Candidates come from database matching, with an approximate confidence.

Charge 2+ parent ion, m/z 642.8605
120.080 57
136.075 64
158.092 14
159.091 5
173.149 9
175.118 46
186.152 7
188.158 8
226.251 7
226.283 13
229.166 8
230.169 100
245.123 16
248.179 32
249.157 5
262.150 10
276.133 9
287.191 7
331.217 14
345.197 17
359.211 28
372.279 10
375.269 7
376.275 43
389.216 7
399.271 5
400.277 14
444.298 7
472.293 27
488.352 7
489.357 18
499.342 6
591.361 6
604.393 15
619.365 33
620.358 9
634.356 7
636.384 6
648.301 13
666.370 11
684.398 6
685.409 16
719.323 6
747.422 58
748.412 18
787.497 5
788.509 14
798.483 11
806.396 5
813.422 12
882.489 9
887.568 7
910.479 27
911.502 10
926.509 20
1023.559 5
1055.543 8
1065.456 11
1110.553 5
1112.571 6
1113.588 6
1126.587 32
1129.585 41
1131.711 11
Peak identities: 175.118: y1 +R; 262.150: y2 +S; 813.422: y6; 926.509: y7 +L; 359.211: b1 +[+229.1629]-E; 472.293: b2 +L; 619.365: b3 +F; 747.422: b4 +Q; 910.479: b5 +Y; 1023.559: b6 +I; 158.092: y1-NH3; 245.123: y2-NH3; 331.217: a1; 444.298: a2; 591.361: a3; 882.489: a5; 634.356: prec-NH3(2+); 276.133: internal FQ; 389.216: internal LFQ; 120.080: Imm-F; 136.075: Imm-Y; 230.169: tag ion
Candidate peptides:
#1 [+229.1629]-ELFQYISR (almost certain, 99%)
Elemental formula: C57[13C]4H94N13[15N]O16
Monoisotopic mass: 1283.7077 Da
Intensity explained: 53%
Bonds covered: 7 of 7
Protein: Intraflagellar transport protein 46 homolog (IFT46, Q9NQC8)
Location: 80-87
Observed mass: 1283.706 Da

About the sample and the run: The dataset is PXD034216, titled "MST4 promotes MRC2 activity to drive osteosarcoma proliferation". Source species: Homo sapiens. The digestion used trypsin. Acquired on Orbitrap Fusion with HCD.